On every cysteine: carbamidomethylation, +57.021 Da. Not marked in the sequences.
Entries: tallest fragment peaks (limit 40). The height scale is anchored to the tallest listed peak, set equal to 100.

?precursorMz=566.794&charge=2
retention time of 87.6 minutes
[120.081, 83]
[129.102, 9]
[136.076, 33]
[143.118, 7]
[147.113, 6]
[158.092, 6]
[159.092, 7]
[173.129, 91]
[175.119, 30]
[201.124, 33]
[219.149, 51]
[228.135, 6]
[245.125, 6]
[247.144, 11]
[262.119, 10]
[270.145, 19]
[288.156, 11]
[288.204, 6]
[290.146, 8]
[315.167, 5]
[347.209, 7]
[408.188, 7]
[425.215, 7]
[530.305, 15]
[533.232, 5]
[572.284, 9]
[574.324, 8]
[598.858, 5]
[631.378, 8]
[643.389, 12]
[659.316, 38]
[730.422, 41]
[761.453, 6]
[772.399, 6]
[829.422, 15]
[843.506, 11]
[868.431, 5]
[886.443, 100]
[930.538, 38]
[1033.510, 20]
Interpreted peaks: 175.12 = y1 +R, 425.22 = y3 +YS, 572.28 = y4 +F, 659.32 = y5 +S, 772.40 = y6 +I, 829.42 = y7 +G, 886.44 = y8 +G, 1033.51 = y9 +F, 247.14 = b2 +VF, 158.09 = y1-NH3, 245.13 = y2-NH3, 408.19 = y3-NH3, 868.43 = y8-H2O, 219.15 = a2, 228.14 = internal-GGI, 262.12 = internal-FGG, 315.17 = internal-GGIS, 120.08 = F immonium, 136.08 = Y immonium
Matches:
#1 VFGGISFYSR	99%
Modified residues: none; Bonds covered: 8 of 9; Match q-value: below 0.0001; Protein match: DNA 3'-5' helicase (pcrA, D5RAK1); Protein's organism: Fusobacterium nucleatum; Precursor neutral mass: 1131.573 Da; Order not fixed by the main ion series: Y8-S9
Likely also present: SLSLSLNQLR [z=2] - 201.12 = b2, 288.16 = b3, 288.20 = y2, 530.31 = y4, 643.39 = y5, 730.42 = y6, 843.51 = y7, 930.54 = y8

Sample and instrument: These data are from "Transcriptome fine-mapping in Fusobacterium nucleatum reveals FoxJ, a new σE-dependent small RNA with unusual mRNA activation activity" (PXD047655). The sample was obtained from Fusobacterium nucleatum subsp. nucleatum ATCC 23726. Sample details: strain: ATCC 23726; material: cells; genome: NZ_CP028109.1. The protein sample was treated with trypsin for digestion. The fragmentation method was HCD, and the measurements were made on Orbitrap Fusion.